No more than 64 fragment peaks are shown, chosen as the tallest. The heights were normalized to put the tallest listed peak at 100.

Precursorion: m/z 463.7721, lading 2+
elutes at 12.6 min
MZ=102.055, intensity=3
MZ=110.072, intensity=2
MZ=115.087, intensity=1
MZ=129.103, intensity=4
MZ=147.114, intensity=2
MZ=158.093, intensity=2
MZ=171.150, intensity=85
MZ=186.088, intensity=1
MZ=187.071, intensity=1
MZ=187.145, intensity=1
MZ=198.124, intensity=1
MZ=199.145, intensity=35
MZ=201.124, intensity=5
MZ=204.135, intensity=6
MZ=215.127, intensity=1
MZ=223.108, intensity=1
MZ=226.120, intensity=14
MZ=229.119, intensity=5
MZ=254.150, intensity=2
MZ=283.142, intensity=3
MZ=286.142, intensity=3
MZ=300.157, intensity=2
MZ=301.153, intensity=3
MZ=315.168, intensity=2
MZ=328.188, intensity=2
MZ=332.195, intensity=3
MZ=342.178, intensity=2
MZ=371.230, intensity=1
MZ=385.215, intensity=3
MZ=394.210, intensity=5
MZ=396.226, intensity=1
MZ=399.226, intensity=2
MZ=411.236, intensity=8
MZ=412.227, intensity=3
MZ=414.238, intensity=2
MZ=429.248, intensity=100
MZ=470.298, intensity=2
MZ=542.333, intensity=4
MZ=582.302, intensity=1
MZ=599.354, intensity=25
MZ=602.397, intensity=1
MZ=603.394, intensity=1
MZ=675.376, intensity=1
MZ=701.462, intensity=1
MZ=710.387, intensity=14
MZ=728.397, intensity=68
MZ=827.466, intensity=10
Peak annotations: 147.114 is y1, 204.135 is y2, 332.195 is y3, 429.248 is y4, 215.127 is y4++, 542.333 is y5, 599.354 is y6, 728.397 is y7, 827.466 is y8, 414.238 is y8++, 199.145 is b2, 328.188 is b3, 129.103 is y1-H2O, 315.168 is y3-NH3, 411.236 is y4-H2O, 710.387 is y7-H2O, 171.150 is a2, 158.093 is internal QG-CO, 186.088 is internal QG, 187.071 is internal EG, 198.124 is internal PQ-CO, 201.124 is internal VE-CO, 226.120 is internal PQ, 229.119 is internal VE, 283.142 is internal PQG, 286.142 is internal VEG, 300.157 is internal EGI, 396.226 is internal GIPQ, 399.226 is internal VEGI, 102.055 is imm E
Suggested sequence: VVEGIPQGK [0.99]
PTMs: none
Formula: C41H71N11O13
Calculated mass: 925.5233 Da
Precursor mass error: +6.9 ppm
Bond coverage: 8 of 8
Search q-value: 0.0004
Peptide ends: one end was not made by the enzyme
Order taken from the database: none

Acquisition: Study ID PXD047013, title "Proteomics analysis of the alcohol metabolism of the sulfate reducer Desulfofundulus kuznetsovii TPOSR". Taxonomy: Desulfofundulus sp. TPOSR. Conditions of this sample: strain: TPOSR (DSM 110707); genome: GCF_011393055.1; material: cells; time: mid-exponential phase. Proteins were cut into peptides with trypsin. Data were collected with HCD fragmentation on Orbitrap Exploris 480.